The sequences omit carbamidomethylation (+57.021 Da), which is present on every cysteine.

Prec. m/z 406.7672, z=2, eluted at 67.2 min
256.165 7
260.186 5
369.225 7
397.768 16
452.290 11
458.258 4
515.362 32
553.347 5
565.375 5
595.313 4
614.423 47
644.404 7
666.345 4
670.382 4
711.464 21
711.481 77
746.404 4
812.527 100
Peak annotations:
515.362: y5
614.423: y6 +V
711.481: y7 +P
397.768: prec-H2O 2+
812.527: prec
256.165: int(AIA)
452.290: int(PVAIA)
Top candidate: TPVAIALK
Conf.: 0.90
Mods: none
Calculated monoisotopic mass: 811.5167 Da
Precursor mass error: +3.8 ppm
Cleavages seen: 3 of 7
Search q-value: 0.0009
Protein: Hypoxia up-regulated protein 1 (hyou1.L, A0A1L8FLI2)
Neutral mass: 811.520 Da
Residues whose order the peaks leave open: A4-K8

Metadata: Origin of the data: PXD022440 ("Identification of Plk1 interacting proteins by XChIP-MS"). The analysed material came from Xenopus laevis. Formaldehyde cross-linked nuclei, sonication, immunoprecipitation with anti-Plk1 or pre-immune serum on protein A Sepharose, short SDS-PAGE, in-gel trypsin digestion; nanoRSLC C18 75 cm, 180 min gradient, TripleTOF 4600, DDA top 20 CID. Conditions of this sample: material: chromatin immunoprecipitate from sperm nuclei replicated in egg extract; extract: formaldehyde cross-linked chromatin immunoprecipitation, in-gel tryptic digest. Digest: trypsin. Which instrument? TripleTOF 4600.